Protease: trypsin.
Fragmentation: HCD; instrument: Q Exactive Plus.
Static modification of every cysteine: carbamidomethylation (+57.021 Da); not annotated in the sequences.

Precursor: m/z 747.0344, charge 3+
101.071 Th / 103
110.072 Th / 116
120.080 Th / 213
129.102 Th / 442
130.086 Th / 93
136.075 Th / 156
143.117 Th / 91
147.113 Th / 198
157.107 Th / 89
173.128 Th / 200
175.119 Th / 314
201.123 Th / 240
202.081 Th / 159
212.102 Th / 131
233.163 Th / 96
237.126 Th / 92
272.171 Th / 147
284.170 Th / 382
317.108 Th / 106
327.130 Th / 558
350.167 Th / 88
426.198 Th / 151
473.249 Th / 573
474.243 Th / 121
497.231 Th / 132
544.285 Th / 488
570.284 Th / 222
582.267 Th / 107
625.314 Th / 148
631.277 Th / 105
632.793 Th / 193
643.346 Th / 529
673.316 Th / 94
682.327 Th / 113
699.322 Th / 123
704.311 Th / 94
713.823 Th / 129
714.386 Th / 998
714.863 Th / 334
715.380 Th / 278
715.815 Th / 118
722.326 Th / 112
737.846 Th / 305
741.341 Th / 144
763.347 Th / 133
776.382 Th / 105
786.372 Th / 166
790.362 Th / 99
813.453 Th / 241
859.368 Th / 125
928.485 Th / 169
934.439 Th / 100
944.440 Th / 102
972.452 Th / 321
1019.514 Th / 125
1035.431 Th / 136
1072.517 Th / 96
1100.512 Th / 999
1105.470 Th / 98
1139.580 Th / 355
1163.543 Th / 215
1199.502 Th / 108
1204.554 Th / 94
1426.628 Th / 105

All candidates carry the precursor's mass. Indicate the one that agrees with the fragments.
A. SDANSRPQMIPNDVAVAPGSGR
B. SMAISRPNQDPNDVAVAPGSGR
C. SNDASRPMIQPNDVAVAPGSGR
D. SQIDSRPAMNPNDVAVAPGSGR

The answer is C.

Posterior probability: 0.99
Ion assignments: immonium Q 101.071, y(1)-H2O 157.107, y(1) 175.119, b(2) 202.081, int. PN 212.102, y(5)++ 237.126, b(3) 317.108, int. PND 327.130, int. PNDV 426.198, y(5) 473.249, int. PNDVA 497.231, y(6) 544.285, y(12)++ 570.284, y(13)-H2O++ 625.314, b(6) 631.277, y(7) 643.346, b(13)++ 713.823, y(8) 714.386, b(14)++ 763.347, b(15)-NH3++ 790.362, y(9) 813.453, b(8) 859.368, y(10) 928.485, b(9) 972.452, y(20)++ 1019.514, a(10) 1072.517, b(10) 1100.512, y(12) 1139.580, b(13) 1426.628